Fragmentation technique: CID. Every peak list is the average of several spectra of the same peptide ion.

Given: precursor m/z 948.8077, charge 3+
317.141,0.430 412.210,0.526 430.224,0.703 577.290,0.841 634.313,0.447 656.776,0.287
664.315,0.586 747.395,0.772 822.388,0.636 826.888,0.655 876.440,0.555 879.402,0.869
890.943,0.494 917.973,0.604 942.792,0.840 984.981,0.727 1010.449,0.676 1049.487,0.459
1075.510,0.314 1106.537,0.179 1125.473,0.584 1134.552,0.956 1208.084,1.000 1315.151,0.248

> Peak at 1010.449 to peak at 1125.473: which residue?
gap=115.024; residue=aspartate (D); residue mass=115.027

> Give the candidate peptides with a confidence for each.
SQTLFGLETSKPLIGFDMGGTSTDVSR (99%)

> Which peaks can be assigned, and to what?
664.315 y6
822.388 y8
879.402 y9
1010.449 y10
1125.473 y11
826.888 y16^2
890.943 y17^2
984.981 y19^2
1049.487 y20^2
1208.084 y23^2
1315.151 y25^2
317.141 b3
430.224 b4
577.290 b5
634.313 b6
747.395 b7
876.440 b8
917.973 b17^2
1134.552 b22^2
656.776 y13-NH3^2
412.210 b4-H2O
942.792 prec-H2O^3

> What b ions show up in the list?
b3, b4, b5, b6, b7, b8, b17 and b22.

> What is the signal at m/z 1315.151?
m/z 1315.151 corresponds to y25^2, i.e. the last 25 residues (TLFGLETSKPLIGFDMGGTSTDVSR), charge 2+.

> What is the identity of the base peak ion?
The signal at m/z 1208.084 is annotated y23^2: the last 23 residues (FGLETSKPLIGFDMGGTSTDVSR), charge 2+.